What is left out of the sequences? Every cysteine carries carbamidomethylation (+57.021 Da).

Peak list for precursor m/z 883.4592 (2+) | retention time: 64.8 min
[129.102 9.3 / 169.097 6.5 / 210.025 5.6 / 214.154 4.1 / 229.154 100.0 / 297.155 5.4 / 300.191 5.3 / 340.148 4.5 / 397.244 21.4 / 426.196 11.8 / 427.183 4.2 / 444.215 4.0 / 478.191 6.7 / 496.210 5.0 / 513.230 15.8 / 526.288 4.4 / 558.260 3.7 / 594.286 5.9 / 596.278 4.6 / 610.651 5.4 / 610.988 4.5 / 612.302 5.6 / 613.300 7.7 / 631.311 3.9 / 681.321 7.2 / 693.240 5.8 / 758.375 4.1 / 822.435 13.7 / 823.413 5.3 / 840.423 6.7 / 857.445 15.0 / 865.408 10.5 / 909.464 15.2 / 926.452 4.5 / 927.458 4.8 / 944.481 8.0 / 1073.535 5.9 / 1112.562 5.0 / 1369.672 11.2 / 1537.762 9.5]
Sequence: SNNKNSLVSPAQEPAPL [very strong, 99%]
Error: +1.8 ppm | Share of listed intensity explained: 70% | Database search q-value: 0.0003 | From protein: Calcium/calmodulin-dependent protein kinase type II subunit gamma (CAMK2G, Q13555) | Location: 344-360 | Peptide ends: one end was not made by the enzyme | Stretches of unproven order: S1-K4, S6-L7, P10-A11, P16-L17
Annotated peaks: [(169.097, "PA internal"), (229.154, "y(2)"), (297.155, "PAQ internal"), (300.191, "y(3)"), (397.244, "y(4)"), (426.196, "PAQE internal"), (444.215, "b(4)"), (526.288, "y(5)"), (558.260, "b(5)"), (594.286, "PAQEPA internal"), (612.302, "b(12)-NH3(2+)"), (758.375, "b(7)"), (822.435, "y(8)"), (840.423, "b(8)-NH3"), (857.445, "b(8)"), (909.464, "y(9)"), (926.452, "b(9)-H2O"), (927.458, "b(9)-NH3"), (944.481, "b(9)"), (1112.562, "b(11)"), (1369.672, "b(13)"), (1537.762, "b(15)")]

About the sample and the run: Biological source: Homo sapiens. Experimental condition: material: prefrontal cortex, sarkosyl-insoluble filament extract; clinical group: FTLD-TDP type C; extract: sarkosyl-insoluble, chymotrypsin digest; fraction: 1. The sample was digested using chymotrypsin. Acquisition details: instrument Q Exactive Plus, fragmentation HCD.